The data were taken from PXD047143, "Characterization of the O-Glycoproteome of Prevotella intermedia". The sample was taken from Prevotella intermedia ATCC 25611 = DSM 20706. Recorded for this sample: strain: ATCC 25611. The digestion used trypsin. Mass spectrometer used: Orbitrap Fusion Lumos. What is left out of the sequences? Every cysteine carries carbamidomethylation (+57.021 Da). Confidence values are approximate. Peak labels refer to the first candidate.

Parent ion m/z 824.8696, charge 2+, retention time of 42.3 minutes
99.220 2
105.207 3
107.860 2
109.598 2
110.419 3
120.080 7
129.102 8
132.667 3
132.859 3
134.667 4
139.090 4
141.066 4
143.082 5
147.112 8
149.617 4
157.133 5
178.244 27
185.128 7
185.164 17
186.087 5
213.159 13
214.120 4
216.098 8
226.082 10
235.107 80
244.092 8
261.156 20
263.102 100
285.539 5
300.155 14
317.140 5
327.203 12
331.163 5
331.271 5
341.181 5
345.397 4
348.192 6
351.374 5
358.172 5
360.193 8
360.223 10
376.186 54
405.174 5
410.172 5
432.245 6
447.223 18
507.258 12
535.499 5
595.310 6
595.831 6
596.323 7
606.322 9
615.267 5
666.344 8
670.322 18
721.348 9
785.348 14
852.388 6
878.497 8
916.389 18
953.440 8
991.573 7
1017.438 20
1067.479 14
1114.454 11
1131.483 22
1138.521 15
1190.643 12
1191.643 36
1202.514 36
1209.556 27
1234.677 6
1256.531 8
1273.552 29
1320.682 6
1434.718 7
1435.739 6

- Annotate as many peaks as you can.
  147.112	y1 +K
261.156	y2 +N
360.223	y3 +V
507.258	y4 +M(ox)
670.322	y5 +Y
785.348	y6 +D
916.389	y7 +M
1017.438	y8 +T
1131.483	y9 +N
1202.514	y10 +A
1273.552	y11 +A
263.102	b2 +DF
376.186	b3 +I
447.223	b4 +A
129.102	y1-H2O
606.322	y5-CH4SO
721.348	y6-CH4SO
852.388	y7-CH4SO
953.440	y8-CH4SO
1067.479	y9-CH4SO
1114.454	y9-NH3
1138.521	y10-CH4SO
1209.556	y11-CH4SO
1256.531	y11-NH3
358.172	b3-H2O
235.107	a2
348.192	a3
143.082	AA internal
157.133	IA-CO internal
185.128	IA internal
186.087	AN internal
214.120	VN internal
216.098	NT internal
410.172	YM(ox)V internal
120.080	imm F

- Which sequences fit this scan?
  DFIAANTMDYM(ox)VNK, near certain, 99%
Likely interfering peptide: IVNEPTAAALAYGIDK/2 at m/z 823.44, with b2 213.159, b3 327.203, y4 432.245, y5 595.310, y6 666.344, y12 1190.643